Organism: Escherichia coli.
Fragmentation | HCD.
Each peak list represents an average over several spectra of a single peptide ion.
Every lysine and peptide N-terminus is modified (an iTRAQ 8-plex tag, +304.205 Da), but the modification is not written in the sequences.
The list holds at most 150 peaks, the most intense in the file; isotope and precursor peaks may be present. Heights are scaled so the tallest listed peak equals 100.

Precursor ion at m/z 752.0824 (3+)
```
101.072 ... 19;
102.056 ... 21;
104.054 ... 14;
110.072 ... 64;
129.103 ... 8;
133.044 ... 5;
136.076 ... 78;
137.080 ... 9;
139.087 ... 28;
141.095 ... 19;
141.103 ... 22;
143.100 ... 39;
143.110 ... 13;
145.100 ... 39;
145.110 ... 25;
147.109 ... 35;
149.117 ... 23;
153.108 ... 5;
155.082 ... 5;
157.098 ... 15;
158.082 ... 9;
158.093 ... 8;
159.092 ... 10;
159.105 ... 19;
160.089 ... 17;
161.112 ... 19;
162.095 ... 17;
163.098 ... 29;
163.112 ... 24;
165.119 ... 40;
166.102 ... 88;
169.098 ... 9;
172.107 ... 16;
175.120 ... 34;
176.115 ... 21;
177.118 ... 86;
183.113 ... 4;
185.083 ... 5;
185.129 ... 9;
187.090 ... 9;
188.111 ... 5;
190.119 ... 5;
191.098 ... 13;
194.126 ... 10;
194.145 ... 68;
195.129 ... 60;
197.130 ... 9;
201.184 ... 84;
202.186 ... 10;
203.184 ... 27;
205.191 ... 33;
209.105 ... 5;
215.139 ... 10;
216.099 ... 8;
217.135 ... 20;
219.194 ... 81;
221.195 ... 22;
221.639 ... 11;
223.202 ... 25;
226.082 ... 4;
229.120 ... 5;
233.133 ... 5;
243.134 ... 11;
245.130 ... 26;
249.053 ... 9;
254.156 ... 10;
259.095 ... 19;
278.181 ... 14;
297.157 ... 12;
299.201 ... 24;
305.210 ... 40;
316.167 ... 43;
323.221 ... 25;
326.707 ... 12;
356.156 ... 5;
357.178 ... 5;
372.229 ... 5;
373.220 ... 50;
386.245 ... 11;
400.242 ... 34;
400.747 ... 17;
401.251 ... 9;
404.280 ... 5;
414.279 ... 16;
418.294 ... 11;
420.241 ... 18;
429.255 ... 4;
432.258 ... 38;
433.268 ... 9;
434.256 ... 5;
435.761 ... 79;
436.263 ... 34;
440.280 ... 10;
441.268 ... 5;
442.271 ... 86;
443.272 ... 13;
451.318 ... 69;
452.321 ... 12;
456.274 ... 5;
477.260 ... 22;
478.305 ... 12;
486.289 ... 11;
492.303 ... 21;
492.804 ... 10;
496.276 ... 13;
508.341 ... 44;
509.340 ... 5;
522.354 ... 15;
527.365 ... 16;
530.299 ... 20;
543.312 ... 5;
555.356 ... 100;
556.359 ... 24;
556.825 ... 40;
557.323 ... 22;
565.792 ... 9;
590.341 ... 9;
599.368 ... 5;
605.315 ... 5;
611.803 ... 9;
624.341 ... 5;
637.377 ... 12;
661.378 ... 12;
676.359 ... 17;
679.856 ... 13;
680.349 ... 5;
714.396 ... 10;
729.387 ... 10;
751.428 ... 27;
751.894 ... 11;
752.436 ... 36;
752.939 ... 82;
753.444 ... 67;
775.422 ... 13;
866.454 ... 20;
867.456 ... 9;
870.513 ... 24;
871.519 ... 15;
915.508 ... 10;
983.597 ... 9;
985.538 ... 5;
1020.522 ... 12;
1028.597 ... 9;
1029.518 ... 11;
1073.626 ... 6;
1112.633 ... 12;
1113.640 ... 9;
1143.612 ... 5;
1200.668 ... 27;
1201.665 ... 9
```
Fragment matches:
* 102.056 = imm. E
* 110.072 = imm. H
* 136.076 = imm. Y
* 137.080 = imm. Y 13C
* 221.639 = b1^2
* 278.181 = b2^2
* 305.210 = cleaved tag
* 316.167 = int PFA
* 326.707 = b3^2
* 400.242 = b4^2
* 400.747 = b4^2 13C
* 401.251 = b4^2 13C2
* 414.279 = a1
* 429.255 = int IPFA
* 435.761 = b5^2
* 436.263 = b5^2 13C
* 442.271 = b1
* 443.272 = b1 13C
* 451.318 = y1
* 452.321 = y1 13C
* 492.303 = b6^2
* 492.804 = b6^2 13C
* 508.341 = y2
* 509.340 = y2 13C
* 527.365 = a2
* 555.356 = b2
* 556.359 = b2 13C
* 556.825 = b7^2
* 557.323 = b7^2 13C
* 637.377 = y3
* 866.454 = y5
* 867.456 = y5 13C
* 870.513 = b5
* 871.519 = b5 13C
* 983.597 = b6
* 1029.518 = y6
* 1112.633 = b7
* 1113.640 = b7 13C
Sequences that fit:
* HIPFAIELYDNEGK, probability 0.99
Chemical formula: C90[13C]14H160N24[15N]2O29
Calculated mass: 2253.2255 Da
Backbone bonds with an ion: 12 of 13
From protein: Aminopeptidase N (pepN, P04825)
Species: Escherichia coli
Order not shown by the fragments: D10-N11